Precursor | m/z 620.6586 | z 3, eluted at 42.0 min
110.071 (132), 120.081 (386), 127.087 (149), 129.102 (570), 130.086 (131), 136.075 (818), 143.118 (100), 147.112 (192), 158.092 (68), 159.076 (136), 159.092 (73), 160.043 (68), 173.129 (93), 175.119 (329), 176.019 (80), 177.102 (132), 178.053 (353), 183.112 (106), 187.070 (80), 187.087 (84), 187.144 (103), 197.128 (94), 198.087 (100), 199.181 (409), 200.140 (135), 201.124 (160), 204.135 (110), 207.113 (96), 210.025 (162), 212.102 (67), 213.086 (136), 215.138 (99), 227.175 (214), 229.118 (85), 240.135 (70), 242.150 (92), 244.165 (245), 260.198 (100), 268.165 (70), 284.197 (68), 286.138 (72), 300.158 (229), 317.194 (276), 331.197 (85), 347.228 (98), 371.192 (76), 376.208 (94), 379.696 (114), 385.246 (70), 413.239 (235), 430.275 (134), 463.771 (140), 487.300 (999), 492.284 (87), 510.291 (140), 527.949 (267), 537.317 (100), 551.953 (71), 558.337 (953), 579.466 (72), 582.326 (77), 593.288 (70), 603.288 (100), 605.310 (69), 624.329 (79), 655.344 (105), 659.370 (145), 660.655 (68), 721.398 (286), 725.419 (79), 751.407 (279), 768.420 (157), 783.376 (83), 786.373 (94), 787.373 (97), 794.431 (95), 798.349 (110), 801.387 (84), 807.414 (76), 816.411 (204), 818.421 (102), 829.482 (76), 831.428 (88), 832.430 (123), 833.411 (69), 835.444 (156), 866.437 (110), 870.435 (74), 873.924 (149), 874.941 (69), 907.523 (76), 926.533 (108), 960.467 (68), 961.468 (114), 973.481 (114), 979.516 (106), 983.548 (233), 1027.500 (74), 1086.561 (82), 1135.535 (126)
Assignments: y1 +R 175.119 | y3 +AA 317.194 | y4 +I 430.275 | y5 +G 487.300 | y6 +A 558.337 | y7 +Y 721.398 | y8 +N 835.444 | y11 +GNE 1135.535 | b2 +LL 227.175 | b3 +G 284.197 | b4 +E 413.239 | b7 +IAQ 725.419 | y1-NH3 158.092 | y8-NH3 818.421 | a2 199.181 | a4 385.246 | int. AGI 242.150 | int. LGE 300.158 | int. GEIA 371.192 | imm. Y 136.075
Possible sequences:
1. LLGEIAQGNENYAGIAAR | 99%
Modified residues: none
Chemical formula: C80H130N24O27
Calculated mass: 1858.9537 Da
Matched intensity: 37%
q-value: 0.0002
Protein match: Talin-1 (Tln1, P26039)
Organism: Mus musculus
Measured neutral mass: 1858.954 Da
Order taken from the database: I5-Q7, G8-E10
Further peaks fit a co-eluting peptide: AWGPGLEGGIVGK, 2+, precursor 620.84. Ions: y1 147.112 | y2 204.135 | y7 659.370 | y9 829.482 | y10 926.533 | y11 983.548

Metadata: The origin of the sample is Mus musculus. Proteolytic enzyme: trypsin. Precursors were fragmented using HCD; instrument: Orbitrap Eclipse.